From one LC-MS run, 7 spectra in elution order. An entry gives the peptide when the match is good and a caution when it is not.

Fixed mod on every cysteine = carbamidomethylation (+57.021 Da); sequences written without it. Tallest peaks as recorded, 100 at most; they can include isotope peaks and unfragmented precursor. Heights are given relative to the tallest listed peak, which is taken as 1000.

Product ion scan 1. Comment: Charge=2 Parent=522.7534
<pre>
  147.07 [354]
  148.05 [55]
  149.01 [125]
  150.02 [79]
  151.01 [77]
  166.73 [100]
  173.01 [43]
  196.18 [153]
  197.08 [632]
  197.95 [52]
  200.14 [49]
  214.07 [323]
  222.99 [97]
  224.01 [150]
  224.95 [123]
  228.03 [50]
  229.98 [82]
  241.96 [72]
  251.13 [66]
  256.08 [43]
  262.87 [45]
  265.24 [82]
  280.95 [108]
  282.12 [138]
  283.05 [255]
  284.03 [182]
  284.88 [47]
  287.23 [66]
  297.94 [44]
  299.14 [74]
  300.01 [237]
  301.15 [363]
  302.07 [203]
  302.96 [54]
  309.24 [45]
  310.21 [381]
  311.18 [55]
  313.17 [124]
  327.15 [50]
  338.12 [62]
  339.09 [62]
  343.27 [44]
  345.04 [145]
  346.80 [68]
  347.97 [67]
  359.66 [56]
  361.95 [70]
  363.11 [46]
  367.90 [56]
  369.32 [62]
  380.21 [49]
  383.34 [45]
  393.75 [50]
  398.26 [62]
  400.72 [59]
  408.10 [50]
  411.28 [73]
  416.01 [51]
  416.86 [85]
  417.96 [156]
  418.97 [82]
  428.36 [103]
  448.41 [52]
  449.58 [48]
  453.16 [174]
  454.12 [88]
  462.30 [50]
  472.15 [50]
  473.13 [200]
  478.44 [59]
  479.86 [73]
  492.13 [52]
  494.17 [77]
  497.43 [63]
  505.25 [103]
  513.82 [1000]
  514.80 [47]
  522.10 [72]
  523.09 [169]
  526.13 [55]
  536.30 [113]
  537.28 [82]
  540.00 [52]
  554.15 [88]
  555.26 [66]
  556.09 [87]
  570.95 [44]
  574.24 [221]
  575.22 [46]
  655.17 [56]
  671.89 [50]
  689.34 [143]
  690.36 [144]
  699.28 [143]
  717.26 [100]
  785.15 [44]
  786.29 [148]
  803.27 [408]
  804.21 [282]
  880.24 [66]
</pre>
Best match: QINDTYYK
Est. probability: 95%
Alternatives: none close
Elemental formula: C47H69N11O16
Marked peaks: p-H2O²⁺ = 513.82; y_6 = 803.27; y_2 = 310.21; y_1 = 147.07; a_2 = 214.07; y_4 = 574.24; y_3 = 473.13; b_4-H2O = 453.16; b_2-H2O = 224.01; y_6-NH3 = 786.29; y_5 = 689.34; b_6-H2O = 717.26; b_5-H2O = 554.15; b_2 = 241.96; b_3-H2O = 338.12; y_4 isotope = 575.22

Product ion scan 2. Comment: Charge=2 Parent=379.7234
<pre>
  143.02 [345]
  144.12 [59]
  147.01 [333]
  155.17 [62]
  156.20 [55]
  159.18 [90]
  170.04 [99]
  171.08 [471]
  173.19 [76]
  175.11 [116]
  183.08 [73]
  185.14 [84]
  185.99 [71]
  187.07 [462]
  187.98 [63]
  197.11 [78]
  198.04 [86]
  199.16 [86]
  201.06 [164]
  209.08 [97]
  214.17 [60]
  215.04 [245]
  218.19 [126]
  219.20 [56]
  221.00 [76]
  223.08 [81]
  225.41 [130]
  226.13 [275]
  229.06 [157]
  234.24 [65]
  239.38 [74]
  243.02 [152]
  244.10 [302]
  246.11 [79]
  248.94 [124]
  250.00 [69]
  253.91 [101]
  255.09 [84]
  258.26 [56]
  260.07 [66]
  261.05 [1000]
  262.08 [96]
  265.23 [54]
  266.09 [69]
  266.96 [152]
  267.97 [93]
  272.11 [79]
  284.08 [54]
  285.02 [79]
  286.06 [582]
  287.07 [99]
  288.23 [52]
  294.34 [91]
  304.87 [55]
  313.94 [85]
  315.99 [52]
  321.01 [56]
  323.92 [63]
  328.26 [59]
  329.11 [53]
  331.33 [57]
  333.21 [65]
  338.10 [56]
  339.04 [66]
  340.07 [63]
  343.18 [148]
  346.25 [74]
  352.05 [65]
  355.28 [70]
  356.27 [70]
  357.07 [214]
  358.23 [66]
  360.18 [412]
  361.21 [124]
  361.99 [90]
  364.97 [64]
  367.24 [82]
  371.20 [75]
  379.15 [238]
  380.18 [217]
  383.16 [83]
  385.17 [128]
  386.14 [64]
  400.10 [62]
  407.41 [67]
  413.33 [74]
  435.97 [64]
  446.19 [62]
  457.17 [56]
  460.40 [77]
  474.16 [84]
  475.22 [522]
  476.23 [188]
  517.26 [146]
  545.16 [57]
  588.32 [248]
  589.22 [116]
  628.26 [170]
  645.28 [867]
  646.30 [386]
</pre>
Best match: LGIDVNK
Est. probability: 95%
Alternatives: none close
Elemental formula: C33H59N9O11
Marked peaks: y_2 = 261.05; y_6 = 645.28; y_4 = 475.22; b_2 = 171.08; y_3 = 360.18; y_6 isotope = 646.30; a_2 = 143.02; y_1 = 147.01; y_2-NH3 = 244.10; y_5 = 588.32; y_4 isotope = 476.23; y_6-NH3 = 628.26; y_3-NH3 = 343.18; y_3 isotope = 361.21; y_5 isotope = 589.22; b_3-H2O = 266.09; y_4-H2O = 457.17; b_3 = 284.08

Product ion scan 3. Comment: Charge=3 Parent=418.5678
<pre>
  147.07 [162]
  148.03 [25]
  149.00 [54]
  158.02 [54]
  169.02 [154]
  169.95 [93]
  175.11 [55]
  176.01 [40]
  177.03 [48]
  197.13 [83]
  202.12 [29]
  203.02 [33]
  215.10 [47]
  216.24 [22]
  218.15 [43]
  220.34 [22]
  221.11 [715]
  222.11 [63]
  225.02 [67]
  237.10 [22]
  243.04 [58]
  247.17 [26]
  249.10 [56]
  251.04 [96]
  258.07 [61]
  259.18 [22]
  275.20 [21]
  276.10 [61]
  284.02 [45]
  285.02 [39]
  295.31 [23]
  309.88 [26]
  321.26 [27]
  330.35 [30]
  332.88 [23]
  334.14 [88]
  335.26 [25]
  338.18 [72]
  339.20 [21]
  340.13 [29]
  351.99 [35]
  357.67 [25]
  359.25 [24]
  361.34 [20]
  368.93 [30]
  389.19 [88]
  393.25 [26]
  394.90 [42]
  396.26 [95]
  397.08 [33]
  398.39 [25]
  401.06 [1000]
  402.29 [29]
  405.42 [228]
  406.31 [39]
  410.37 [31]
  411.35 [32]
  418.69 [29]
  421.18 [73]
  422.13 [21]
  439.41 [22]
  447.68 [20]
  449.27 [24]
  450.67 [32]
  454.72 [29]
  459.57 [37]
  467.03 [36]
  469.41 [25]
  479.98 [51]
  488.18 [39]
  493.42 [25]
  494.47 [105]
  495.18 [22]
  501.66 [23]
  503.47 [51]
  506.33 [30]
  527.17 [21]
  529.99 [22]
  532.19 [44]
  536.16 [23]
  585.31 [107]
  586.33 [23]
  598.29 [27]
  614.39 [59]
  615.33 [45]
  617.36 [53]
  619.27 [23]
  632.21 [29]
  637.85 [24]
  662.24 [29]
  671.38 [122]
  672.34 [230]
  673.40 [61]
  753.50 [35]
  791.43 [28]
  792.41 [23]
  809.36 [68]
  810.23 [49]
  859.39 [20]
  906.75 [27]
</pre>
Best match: TFPVHSPVIEK
Est. probability: 99%
Alternatives: none close
Elemental formula: C59H92N14O16
Marked peaks: a_2 = 221.11; y_6 = 672.34; y_7²⁺ = 405.42; y_1 = 147.07; y_5 = 585.31; y_9-H2O²⁺ = 494.47; y_7-H2O²⁺ = 396.26; y_3 = 389.19; y_7 = 809.36; y_6 isotope = 673.40; y_2 = 276.10; b_2 = 249.10; y_4 = 488.18; y_5 isotope = 586.33

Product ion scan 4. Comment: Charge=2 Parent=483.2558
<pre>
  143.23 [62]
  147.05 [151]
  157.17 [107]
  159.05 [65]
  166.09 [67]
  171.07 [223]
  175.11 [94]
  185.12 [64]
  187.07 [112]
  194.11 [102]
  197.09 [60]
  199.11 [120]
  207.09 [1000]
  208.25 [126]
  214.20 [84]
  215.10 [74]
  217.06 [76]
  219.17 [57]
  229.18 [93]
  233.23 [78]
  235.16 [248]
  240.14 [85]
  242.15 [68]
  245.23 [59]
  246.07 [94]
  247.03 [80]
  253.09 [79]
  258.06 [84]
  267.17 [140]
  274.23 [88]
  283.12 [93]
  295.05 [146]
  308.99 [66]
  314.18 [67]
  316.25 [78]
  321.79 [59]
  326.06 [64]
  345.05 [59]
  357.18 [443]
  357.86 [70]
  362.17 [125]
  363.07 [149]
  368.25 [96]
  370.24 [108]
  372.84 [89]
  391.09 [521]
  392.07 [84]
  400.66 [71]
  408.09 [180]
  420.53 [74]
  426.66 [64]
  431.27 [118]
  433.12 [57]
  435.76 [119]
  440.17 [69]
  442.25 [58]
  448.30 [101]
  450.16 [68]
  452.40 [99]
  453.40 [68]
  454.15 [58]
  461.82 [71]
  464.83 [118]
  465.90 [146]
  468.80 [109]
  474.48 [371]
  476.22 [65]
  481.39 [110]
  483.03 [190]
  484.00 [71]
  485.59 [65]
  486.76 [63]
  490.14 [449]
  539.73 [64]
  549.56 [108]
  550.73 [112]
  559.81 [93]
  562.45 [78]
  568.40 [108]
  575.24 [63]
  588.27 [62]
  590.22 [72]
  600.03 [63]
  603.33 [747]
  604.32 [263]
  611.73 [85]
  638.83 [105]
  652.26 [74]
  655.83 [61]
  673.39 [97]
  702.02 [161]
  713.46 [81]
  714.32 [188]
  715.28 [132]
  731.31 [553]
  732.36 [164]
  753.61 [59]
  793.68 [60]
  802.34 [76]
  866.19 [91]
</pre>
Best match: SFQLVSER
Est. probability: 95%
Alternatives: none close
Elemental formula: C42H68N12O14
Marked peaks: a_2 = 207.09; y_5 = 603.33; y_6 = 731.31; y_3 = 391.09; y_4 = 490.14; y_6-H2O²⁺ = 357.18; p-H2O²⁺ = 474.48; y_5 isotope = 604.32; b_2 = 235.16; y_6-NH3 = 714.32; y_6 isotope = 732.36; b_3 = 363.07; y_1 = 175.11; y_3 isotope = 392.07; b_2-H2O = 217.06; b_4 = 476.22; b_5 = 575.24; b_3-H2O = 345.05

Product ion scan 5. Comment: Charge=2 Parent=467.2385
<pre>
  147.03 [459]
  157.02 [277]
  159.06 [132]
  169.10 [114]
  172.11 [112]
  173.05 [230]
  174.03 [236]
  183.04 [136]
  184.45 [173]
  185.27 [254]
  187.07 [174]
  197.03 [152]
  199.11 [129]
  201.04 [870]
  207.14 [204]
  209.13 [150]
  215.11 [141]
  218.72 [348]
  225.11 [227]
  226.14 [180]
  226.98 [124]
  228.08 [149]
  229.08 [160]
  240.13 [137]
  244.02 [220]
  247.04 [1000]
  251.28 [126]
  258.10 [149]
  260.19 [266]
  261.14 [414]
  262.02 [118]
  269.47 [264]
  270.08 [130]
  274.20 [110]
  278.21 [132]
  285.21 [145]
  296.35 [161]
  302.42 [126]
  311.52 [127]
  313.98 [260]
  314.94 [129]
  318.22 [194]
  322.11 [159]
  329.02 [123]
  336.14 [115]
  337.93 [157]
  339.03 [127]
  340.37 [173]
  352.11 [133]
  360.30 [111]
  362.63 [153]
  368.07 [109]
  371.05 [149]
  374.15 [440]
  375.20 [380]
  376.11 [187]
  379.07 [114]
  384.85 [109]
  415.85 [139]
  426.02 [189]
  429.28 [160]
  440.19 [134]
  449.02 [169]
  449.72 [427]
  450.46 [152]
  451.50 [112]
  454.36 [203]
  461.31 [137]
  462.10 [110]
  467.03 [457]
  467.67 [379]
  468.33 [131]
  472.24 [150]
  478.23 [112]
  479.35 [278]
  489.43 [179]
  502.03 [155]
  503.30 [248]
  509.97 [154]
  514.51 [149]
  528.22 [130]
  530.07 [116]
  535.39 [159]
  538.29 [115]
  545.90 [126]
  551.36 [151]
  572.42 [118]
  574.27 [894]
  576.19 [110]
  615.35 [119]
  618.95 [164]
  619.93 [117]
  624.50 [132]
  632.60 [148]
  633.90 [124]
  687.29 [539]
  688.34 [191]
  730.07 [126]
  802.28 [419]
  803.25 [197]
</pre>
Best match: MDIAELNK
Est. probability: 95%
Alternatives: none close
Elemental formula: C39H68N10O14S
Marked peaks: b_2 = 247.04; y_5 = 574.27; y_6 = 687.29; y_1 = 147.03; y_3 = 374.15; y_7 = 802.28; y_2 = 261.14; y_4 = 503.30; y_2-NH3 = 244.02; y_7 isotope = 803.25; y_6 isotope = 688.34

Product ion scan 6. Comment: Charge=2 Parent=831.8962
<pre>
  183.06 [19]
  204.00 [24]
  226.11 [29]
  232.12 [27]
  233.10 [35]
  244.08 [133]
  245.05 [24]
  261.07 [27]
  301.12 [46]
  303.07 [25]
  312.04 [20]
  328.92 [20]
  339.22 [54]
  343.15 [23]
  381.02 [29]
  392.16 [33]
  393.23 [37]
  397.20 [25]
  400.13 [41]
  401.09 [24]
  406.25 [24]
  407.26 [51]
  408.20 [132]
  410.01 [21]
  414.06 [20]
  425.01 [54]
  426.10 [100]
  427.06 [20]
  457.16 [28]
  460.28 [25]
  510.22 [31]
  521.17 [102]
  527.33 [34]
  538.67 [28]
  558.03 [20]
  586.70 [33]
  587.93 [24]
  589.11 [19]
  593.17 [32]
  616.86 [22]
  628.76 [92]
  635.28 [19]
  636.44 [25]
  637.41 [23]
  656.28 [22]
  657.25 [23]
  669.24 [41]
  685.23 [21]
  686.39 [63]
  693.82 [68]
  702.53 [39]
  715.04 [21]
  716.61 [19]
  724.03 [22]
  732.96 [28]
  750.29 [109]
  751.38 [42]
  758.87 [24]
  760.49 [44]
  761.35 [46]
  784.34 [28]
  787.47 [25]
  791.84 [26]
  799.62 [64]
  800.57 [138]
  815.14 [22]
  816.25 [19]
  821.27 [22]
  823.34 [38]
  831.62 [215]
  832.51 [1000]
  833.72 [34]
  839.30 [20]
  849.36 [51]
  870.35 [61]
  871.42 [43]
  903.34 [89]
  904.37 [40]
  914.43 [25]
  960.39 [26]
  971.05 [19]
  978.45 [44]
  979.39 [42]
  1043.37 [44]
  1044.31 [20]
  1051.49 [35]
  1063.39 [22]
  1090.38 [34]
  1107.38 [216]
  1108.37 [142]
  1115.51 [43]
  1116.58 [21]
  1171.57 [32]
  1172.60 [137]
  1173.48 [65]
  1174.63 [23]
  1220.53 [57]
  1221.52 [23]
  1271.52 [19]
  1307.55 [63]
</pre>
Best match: no confident match

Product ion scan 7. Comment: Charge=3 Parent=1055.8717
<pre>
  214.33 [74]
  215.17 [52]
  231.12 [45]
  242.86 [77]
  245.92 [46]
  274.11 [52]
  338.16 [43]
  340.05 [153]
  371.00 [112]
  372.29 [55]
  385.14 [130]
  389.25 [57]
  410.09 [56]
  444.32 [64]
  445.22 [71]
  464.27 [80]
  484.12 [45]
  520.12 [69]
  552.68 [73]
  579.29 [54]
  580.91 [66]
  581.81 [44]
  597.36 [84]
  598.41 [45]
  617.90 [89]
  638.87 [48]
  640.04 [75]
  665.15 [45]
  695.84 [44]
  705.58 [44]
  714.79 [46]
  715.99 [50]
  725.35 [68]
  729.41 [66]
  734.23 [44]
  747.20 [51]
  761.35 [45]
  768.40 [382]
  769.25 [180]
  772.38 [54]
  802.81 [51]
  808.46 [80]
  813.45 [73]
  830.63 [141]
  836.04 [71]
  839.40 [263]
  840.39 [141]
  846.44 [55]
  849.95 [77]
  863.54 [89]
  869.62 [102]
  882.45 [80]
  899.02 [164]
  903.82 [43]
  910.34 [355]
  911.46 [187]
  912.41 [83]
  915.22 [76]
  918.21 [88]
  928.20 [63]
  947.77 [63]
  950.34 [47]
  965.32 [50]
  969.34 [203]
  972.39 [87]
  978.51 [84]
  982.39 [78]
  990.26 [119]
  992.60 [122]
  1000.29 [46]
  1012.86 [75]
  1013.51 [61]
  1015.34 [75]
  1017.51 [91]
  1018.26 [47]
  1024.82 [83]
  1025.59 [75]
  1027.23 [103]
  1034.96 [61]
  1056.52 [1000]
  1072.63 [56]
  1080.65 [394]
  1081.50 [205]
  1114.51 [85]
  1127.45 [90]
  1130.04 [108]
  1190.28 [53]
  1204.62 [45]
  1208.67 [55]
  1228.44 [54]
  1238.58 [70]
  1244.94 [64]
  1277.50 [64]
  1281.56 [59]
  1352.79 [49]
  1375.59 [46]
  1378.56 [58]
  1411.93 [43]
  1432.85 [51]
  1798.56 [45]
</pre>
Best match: IEQLIGDMIDTMYQYDGVGLAAPQVGVLR
Est. probability: 90%
Alternatives: none close
Elemental formula: C140H225N35O44S2
Marked peaks: y_11 = 1080.65; y_7 = 768.40; y_9 = 910.34; y_8 = 839.40; y_11 isotope = 1081.50; y_18²⁺ = 969.34; y_9 isotope = 911.46; b_15-H2O²⁺ = 899.02; y_8 isotope = 840.39; b_7²⁺ or y_7²⁺ = 385.14; b_3 = 371.00; b_5 = 597.36; y_4 = 444.32; b_9 = 1013.51; b_5-H2O = 579.29; b_16²⁺ = 965.32; b_4 = 484.12; y_17²⁺ = 903.82

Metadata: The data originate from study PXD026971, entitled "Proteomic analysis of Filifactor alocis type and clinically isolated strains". The biological material was derived from Filifactor alocis. The proteins underwent trypsin digestion. Recorded with HCD fragmentation (instrument: Orbitrap Fusion). Low-resolution MS/MS; allow 0.5 m/z on fragment masses.